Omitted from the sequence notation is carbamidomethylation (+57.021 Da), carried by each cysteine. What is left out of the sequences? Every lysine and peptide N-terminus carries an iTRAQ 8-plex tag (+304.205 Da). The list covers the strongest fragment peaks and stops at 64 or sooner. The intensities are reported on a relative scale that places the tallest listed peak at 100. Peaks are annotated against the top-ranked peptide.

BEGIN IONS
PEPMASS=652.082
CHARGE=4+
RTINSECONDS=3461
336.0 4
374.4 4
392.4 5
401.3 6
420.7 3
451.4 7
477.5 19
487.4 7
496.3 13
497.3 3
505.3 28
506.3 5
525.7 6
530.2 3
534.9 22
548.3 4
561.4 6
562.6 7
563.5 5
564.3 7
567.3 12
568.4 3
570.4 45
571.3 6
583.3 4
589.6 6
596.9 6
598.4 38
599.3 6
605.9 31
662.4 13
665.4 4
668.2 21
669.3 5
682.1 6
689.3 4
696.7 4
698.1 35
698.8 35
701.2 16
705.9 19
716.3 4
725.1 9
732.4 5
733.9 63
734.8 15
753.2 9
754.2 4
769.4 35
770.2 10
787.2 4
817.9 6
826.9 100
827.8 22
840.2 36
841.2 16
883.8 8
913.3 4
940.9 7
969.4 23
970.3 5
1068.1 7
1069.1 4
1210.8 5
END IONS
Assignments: 496.3: y4, 567.3: y5 +A, 682.1: y6 +D, 753.2: y7 +A, 598.4: y11++, 698.8: y13++ +LS, 733.9: y14++ +A, 769.4: y15++ +A, 826.9: y16++ +D, 940.9: y18++ +DL, 969.4: y19++ +G, 701.2: y20+++ +Y, 505.3: b2 +SL, 668.2: b3 +Y, 840.2: b5 +GD, 534.9: b7++ +LD, 570.4: b8++ +A, 605.9: b9++ +A, 662.4: b10++ +L, 705.9: b11++ +S, 497.3: y4 iso1, 506.3: b2 iso1, 568.4: y5 iso1, 669.3: b3 iso1, 754.2: y7 iso1, 841.2: b5 iso1
Peptide matches:
* SLYGDLDAALSAEELADAPHSR (confidence 99%)
Mods: only the fixed ones; Formula: C105[13C]7H177N30[15N]O40; Intensity explained: 69%; Stretches of unproven order: S1-L2, A12-L15, P19-R22

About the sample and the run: Derived from Rattus rattus. Protein digestion was performed with trypsin. Note that the data were acquired on LTQ Orbitrap Velos with CID fragmentation. The fragment scans are low resolution (about ±0.5 m/z).